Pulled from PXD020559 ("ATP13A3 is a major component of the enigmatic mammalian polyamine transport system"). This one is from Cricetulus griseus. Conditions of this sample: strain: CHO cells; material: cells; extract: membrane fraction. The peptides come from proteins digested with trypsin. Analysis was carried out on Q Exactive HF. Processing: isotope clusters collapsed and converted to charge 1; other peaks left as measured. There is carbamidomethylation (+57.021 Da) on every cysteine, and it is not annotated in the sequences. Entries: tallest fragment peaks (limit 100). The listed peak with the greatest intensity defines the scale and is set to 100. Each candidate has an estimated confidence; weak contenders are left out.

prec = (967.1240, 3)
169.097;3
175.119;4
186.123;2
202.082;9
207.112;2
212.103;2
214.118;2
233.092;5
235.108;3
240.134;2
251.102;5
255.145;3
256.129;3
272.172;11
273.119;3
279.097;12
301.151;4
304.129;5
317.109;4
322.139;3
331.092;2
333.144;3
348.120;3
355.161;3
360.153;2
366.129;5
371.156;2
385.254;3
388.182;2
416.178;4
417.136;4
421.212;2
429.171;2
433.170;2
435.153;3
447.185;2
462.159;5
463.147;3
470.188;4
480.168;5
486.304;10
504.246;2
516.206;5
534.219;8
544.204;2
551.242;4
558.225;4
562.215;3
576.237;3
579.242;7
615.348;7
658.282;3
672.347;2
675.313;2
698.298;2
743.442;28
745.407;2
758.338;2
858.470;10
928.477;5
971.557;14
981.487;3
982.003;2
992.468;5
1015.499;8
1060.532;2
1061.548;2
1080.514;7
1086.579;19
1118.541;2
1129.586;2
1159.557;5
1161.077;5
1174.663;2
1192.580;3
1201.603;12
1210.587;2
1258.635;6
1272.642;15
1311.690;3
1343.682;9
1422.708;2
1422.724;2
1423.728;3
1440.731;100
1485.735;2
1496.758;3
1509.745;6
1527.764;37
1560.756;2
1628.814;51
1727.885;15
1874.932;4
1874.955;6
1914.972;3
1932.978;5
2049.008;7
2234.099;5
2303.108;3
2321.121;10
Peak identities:
y1 +R 175.119
y2 +P 272.172
y3 +L 385.254
y4 +T 486.304
y5 +E 615.348
y6 +K 743.442
y7 +D 858.470
y8 +I 971.557
y9 +D 1086.579
y10 +D 1201.603
y11 +A 1272.642
y12 +A 1343.682
y12(2+) 672.347
y13 +P 1440.731
y14 +S 1527.764
y15 +T 1628.814
y16 +V 1727.885
y17 +F 1874.955
y18(2+) +S 981.487
y19 +S 2049.008
y21 +GQ 2234.099
y22 +S 2321.121
y22(2+) 1161.077
y23(2+) +V 1210.587
b2 +YD 279.097
b3 +S 366.129
b4 +N 480.168
b5 +V 579.242
y2-NH3 255.145
y13-H2O 1422.724
y14-H2O 1509.745
y20-NH3(2+) 1080.514
y22-H2O 2303.108
y24-H2O(2+) 1258.635
b3-H2O 348.120
b4-H2O 462.159
b4-NH3 463.147
b5-NH3 562.215
a2 251.102
a5 551.242
internal-PA 169.097
internal-NV-CO 186.123
internal-SN 202.082
internal-SF-CO 207.112
internal-NV 214.118
internal-SF 235.108
internal-PAA 240.134
internal-SPA 256.129
internal-SGQ 273.119
internal-SNV 301.151
internal-SSF-H2O 304.129
internal-DSN 317.109
internal-SSF 322.139
internal-PAAD 355.161
internal-SGQS 360.153
internal-SNVS 388.182
internal-DSNV 416.178
internal-PAADD 470.188
y13-H2O iso1 1423.728
What it could be:
- YDSNVSGQSSFVTSPAADDIDKETLPR - confident, 99%
PTMs: none
Elemental formula: C123H191N33O48
Explained intensity: 81%
Bond coverage: 24 of 26
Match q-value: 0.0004
Source protein: OCIA domain-containing protein 1 (Ociad1, G3IEB4)
Taxon: Cricetulus griseus
Measured neutral mass: 2898.350 Da
Order not shown by the fragments: Y1-D2, G7-Q8